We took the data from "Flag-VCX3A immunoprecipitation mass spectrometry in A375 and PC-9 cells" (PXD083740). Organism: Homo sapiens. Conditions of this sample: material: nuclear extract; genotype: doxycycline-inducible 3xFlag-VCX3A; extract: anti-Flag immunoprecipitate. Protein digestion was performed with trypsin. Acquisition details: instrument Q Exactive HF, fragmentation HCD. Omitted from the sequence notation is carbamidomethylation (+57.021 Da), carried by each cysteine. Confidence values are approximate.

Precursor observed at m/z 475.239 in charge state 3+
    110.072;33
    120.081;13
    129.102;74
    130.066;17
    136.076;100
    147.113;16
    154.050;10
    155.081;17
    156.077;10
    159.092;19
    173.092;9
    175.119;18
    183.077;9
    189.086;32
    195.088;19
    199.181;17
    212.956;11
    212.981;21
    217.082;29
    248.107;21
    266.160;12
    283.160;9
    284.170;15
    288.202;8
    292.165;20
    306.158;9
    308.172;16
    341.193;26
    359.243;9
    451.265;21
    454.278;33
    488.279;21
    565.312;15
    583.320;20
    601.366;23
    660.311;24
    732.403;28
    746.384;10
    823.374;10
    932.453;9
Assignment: EAYKWYELGHK 0.99
Theoretical neutral mass: 1422.6932 Da | Bonds covered: 7 of 10 | Species: Homo sapiens | Observed mass: 1422.695 Da
Peak identities: {"147.113": "y1", "284.170": "y2", "341.193": "y3", "454.278": "y4", "583.320": "y5", "292.165": "y5++", "746.384": "y6", "932.453": "y7", "129.102": "y1-H2O", "266.160": "y2-H2O", "565.312": "y5-H2O", "283.160": "y5-H2O++", "183.077": "b2-H2O", "660.311": "b5-H2O", "823.374": "b6-H2O", "173.092": "a2", "195.088": "int(GH)", "308.172": "int(LGH)", "110.072": "H immonium", "136.076": "Y immonium", "159.092": "W immonium"}